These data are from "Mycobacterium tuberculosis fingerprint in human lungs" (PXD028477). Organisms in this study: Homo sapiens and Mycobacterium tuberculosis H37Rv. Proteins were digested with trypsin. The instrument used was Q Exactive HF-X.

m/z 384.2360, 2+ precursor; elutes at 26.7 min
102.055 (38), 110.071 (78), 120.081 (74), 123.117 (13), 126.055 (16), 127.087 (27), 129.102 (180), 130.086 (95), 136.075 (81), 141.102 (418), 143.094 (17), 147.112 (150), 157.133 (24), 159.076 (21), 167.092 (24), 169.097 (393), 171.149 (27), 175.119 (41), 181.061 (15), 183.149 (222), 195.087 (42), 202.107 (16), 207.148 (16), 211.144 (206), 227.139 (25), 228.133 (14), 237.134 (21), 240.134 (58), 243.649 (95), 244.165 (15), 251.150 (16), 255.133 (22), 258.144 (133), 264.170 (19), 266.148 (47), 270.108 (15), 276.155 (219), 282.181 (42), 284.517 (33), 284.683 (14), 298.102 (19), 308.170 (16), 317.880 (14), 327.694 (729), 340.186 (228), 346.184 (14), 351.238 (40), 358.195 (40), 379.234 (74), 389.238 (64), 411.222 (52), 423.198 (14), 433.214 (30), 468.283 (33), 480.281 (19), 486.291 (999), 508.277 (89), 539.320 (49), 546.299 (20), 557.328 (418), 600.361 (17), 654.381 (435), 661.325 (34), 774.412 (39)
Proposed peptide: LPAPELK
Match confidence: 99%
Formula: C36H62N8O10
Calculated mass: 766.4589 Da
Precursor mass error: -1.9 ppm
From protein: Uncharacterized protein C18orf63 (C18orf63, Q68DL7)
Residues: 163-169
Species: Homo sapiens
Observed mass: 766.457 Da
Residues whose order the peaks leave open: none
Peak identities: imm E 102.055, y1-H2O 129.102, y1-NH3 130.086, int PA-CO 141.102, y1 147.112, int PA 169.097, a2 183.149, b2 211.144, y4++ 243.649, b3-H2O 264.170, int PAP 266.148, b3 282.181, y6++ 327.694, int PEL 340.186, a4 351.238, b4 379.234, y3 389.238, int APEL 411.222, y4-H2O 468.283, a5 480.281, y4 486.291, b5 508.277, y5-H2O 539.320, y5 557.328, y6 654.381
Looks chimeric with: ALGHLDLSGNR [z=3] - y1 175.119, y3 346.184, y4 433.214, y5 546.299, y6 661.325, y7 774.412